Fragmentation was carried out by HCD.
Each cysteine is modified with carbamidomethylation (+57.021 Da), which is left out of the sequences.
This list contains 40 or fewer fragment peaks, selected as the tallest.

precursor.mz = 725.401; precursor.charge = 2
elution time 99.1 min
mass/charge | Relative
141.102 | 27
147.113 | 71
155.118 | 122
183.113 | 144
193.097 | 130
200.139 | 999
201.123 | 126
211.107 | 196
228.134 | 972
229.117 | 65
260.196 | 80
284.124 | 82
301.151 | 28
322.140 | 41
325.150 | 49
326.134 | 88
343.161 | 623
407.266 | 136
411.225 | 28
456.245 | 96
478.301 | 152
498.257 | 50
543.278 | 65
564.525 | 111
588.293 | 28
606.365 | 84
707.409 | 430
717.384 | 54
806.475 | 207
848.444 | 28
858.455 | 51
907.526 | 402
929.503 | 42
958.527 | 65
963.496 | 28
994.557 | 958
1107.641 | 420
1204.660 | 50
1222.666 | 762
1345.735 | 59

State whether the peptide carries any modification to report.
None.

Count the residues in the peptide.
It contains 13 residues.

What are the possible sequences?
NLDLSTVTQAFLK
Estimated probability: 99%
Lower-ranked matches: none close

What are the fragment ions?
147.113 → y1
183.113 → internal LS-H2O
200.139 → a2
201.123 → internal LS
211.107 → b2-NH3
228.134 → b2
229.117 → internal LD
260.196 → y2
301.151 → internal TQA
325.150 → b3-H2O
326.134 → b3-NH3
343.161 → b3
407.266 → y3
456.245 → b4
478.301 → y4
543.278 → b5
606.365 → y5
707.409 → y6
806.475 → y7
907.526 → y8
994.557 → y9
1107.641 → y10
1204.660 → y11-H2O
1222.666 → y11